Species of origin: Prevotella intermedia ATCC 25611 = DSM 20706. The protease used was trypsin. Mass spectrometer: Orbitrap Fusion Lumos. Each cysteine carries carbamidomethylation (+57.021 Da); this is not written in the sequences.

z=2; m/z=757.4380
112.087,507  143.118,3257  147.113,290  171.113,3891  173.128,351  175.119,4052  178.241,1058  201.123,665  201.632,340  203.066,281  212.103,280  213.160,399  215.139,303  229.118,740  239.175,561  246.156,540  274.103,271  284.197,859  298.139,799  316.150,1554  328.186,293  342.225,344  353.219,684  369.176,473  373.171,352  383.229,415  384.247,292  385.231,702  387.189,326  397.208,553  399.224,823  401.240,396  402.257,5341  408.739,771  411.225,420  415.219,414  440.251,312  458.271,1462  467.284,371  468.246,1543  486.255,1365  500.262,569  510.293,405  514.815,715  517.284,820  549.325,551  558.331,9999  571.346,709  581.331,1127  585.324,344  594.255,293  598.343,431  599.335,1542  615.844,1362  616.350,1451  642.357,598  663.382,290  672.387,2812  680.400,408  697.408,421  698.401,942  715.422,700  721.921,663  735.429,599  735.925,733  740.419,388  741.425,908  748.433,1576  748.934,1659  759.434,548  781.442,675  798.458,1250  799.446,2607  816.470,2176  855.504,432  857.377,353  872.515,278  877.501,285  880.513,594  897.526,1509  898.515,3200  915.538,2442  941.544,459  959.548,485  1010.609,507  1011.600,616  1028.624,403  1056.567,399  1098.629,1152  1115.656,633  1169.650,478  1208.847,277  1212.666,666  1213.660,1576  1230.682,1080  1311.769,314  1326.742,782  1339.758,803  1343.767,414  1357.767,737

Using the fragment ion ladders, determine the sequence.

The precursor ion (m/z 757.4380, charge 2+) has a neutral mass of 1512.861 Da.

y-ion ladder, read starting at the C-terminus, from H2O plus a proton (19.018):
y1 175.119: +156.101 = R
y3 402.257: +227.138 = maybe A + R, or L/I + N, or Q + V; order not shown
y4 517.284: +115.027 = D
y5 616.350: +99.066 = V
y6 715.422: +99.072 = V
y7 816.470: +101.048 = T
y8 915.538: +99.068 = V
y9 1028.624: +113.086 = L/I
y10 1115.656: +87.032 = S
y11 1230.682: +115.026 = D
y12 1343.767: +113.085 = L/I
Last y -> MH+ (whole peptide): 170.10 = maybe A + V, or G + L/I; order not shown

b-ion series, N-terminus onward, starting at 1.007 (a proton):
b2 171.113: +170.106 = maybe A + V, or G + L/I; order not shown
b3 284.197: +113.084 = L/I
b4 399.224: +115.027 = D
b5 486.255: +87.031 = S
b6 599.335: +113.080 = L/I
b7 698.401: +99.066 = V
b 1339.758: +641.357 = an open gap
Between the last b ion and the whole peptide (MH+ - H2O): 156.10 = R

What the steps support is [170.106 Da]LDSLVTVVD[227.138 Da]R; they leave the rest open. Leu and Ile weigh the same, so both are written L.

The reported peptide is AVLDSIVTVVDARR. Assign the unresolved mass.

Gap 170.106 -> AV (170.106)
Gap 227.138 -> AR (227.138)
Whole peptide: calculated 1512.862 Da, measured 1512.861.

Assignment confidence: 99%
Fragment annotation: {"175.12": "y1", "402.26": "y3", "517.28": "y4", "616.35": "y5", "715.42": "y6", "816.47": "y7", "408.74": "y7++", "915.54": "y8", "458.27": "y8++", "1028.62": "y9", "514.82": "y9++", "1115.66": "y10", "558.33": "y10++", "1230.68": "y11", "615.84": "y11++", "1343.77": "y12", "672.39": "y12++", "721.92": "y13++", "171.11": "b2", "284.20": "b3", "399.22": "b4", "486.26": "b5", "599.34": "b6", "698.40": "b7", "1339.76": "b13", "384.25": "y3-H2O", "385.23": "y3-NH3", "500.26": "y4-NH3", "598.34": "y5-H2O", "697.41": "y6-H2O", "798.46": "y7-H2O", "897.53": "y8-H2O", "1010.61": "y9-H2O", "1011.60": "y9-NH3", "1098.63": "y10-NH3", "549.33": "y10-H2O++", "1212.67": "y11-H2O", "1213.66": "y11-NH3", "1326.74": "y12-NH3", "663.38": "y12-H2O++", "468.25": "b5-H2O", "581.33": "b6-H2O", "680.40": "b7-H2O", "781.44": "b8-H2O", "880.51": "b9-H2O", "143.12": "a2", "571.35": "a6", "1311.77": "a13", "748.43": "precursor-H2O++", "173.13": "int SI-CO", "201.12": "int SI", "203.07": "int DS", "213.16": "int VL", "229.12": "int LD", "298.14": "int LDS-H2O", "316.15": "int LDS", "328.19": "int VLD", "401.24": "int SIVT", "415.22": "int VLDS", "112.09": "imm R-NH3", "748.93": "precursor-H2O++ isotope"}